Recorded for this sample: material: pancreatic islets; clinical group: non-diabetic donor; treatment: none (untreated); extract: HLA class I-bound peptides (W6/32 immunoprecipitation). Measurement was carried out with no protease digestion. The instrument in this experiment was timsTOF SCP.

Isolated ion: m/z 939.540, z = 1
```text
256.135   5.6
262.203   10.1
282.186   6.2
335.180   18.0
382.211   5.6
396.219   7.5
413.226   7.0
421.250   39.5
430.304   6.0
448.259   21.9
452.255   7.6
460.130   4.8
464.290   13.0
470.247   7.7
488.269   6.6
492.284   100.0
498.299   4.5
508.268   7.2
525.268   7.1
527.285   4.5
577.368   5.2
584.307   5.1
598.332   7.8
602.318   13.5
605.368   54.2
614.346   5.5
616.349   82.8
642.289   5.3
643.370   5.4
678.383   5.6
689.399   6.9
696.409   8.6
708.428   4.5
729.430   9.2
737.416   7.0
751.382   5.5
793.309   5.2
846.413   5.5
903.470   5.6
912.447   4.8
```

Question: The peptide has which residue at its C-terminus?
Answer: Lysine, written K.

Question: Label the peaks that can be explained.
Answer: y3 (335.180), y4 (448.259), y6 (616.349), y7 (729.430), b4 (421.250), b5 (492.284), b6 (605.368), a5 (464.290), a6 (577.368), int LPA (282.186), int PALM (413.226), int PALMG (470.247)

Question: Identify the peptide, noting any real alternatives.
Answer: [-17.0265]-QVLPALMGK - confident